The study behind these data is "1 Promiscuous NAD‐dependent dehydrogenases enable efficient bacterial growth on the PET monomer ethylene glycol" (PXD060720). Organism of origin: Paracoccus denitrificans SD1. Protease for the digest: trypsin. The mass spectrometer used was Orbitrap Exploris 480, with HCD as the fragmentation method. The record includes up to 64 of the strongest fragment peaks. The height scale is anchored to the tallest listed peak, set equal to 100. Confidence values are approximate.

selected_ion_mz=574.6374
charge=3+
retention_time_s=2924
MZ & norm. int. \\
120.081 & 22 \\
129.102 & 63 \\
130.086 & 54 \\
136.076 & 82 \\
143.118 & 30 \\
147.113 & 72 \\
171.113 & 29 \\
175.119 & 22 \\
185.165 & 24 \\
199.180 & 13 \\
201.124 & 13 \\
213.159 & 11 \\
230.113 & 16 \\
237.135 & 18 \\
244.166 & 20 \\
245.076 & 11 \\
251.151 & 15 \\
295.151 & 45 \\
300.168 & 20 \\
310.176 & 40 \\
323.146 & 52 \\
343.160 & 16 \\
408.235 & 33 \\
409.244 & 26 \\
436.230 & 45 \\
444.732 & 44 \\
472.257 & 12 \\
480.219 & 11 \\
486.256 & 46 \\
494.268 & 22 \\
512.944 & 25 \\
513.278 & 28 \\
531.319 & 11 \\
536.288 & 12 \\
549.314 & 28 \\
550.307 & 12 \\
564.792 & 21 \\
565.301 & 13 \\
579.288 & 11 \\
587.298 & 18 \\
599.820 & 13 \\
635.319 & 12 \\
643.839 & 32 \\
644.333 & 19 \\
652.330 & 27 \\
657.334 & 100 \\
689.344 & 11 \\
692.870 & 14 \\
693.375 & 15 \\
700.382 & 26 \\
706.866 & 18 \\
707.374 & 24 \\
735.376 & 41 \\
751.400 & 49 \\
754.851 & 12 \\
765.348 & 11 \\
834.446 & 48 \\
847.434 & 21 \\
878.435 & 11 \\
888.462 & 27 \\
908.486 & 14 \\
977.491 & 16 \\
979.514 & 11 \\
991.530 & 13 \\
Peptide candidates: {"GGAHLLGEVHVQDVYK": 0.99}
Modified residues: none | Calculated monoisotopic mass: 1720.8897 Da | Matched intensity: 74% | Backbone bonds with an ion: 12 of 15 | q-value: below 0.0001 | Taxon: Paracoccus denitrificans
Interpreted peaks: y1-H2O (129.102) | y1-NH3 (130.086) | imm. Y (136.076) | internal LG-CO (143.118) | y1 (147.113) | internal LG (171.113) | internal VH (237.135) | internal HL (251.151) | a4 (295.151) | y2 (310.176) | b4 (323.146) | internal VQD (343.160) | a5 (408.235) | y3 (409.244) | b5 (436.230) | y7++ (444.732) | internal HVQD (480.219) | b10++ (486.256) | y8++ (494.268) | y13+++ (512.944) | y13+++ isotope (513.278) | b6 (549.314) | y10++ (587.298) | b12++ (599.820) | y11++ (643.839) | y5 (652.330) | b13++ (657.334) | y12++ (700.382) | b14++ (706.866) | b14++ isotope (707.374) | b8 (735.376) | y6 (751.400) | b9 (834.446) | y7 (888.462)